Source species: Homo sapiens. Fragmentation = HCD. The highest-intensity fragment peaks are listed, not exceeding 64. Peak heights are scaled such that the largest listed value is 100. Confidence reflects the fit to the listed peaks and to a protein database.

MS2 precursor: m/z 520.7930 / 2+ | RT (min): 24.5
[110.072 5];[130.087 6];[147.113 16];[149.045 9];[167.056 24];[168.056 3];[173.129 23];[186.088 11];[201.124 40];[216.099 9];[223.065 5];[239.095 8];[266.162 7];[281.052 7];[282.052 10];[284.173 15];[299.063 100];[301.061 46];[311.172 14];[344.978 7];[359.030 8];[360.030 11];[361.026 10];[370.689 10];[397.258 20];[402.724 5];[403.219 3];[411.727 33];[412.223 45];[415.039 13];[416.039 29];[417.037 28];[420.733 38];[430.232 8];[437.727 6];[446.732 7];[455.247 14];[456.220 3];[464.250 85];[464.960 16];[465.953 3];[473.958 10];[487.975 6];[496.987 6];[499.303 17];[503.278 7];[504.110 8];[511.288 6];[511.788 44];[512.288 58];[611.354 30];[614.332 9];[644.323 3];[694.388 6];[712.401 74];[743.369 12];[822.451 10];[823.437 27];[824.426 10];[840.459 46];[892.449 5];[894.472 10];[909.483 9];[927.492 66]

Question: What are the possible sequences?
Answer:
1. ISQTVDIHK 99%

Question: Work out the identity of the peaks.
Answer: {"y8++": 464.250, "y6": 712.401, "y8": 927.492, "y4": 512.288, "y7": 840.459, "b4-H2O": 412.223, "precursor-H2O++": 511.788, "b2": 201.124, "y7++": 420.733, "y7-H2O++": 411.727, "y5": 611.354, "y7-NH3": 823.437, "a2": 173.129, "y3": 397.258, "y1": 147.113, "y2": 284.173, "b3-H2O": 311.172, "y8-H2O++": 455.247, "b8": 894.472, "y7-H2O": 822.451, "internal SQ": 216.099, "y8-H2O": 909.483, "b4": 430.232, "y2-H2O": 266.162, "b5-H2O": 511.288, "y1-NH3": 130.087, "y6-H2O": 694.388, "Imm-H": 110.072, "b6": 644.323}

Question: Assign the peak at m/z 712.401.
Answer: That peak, m/z 712.401, is y6: the last 6 residues (TVDIHK), charge 1+.

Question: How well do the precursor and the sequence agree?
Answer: m/z calculated: 520.7904. Resulting error: +5.0 ppm.

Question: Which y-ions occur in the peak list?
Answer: y1, y2, y3, y4, y5, y6, y7 and y8.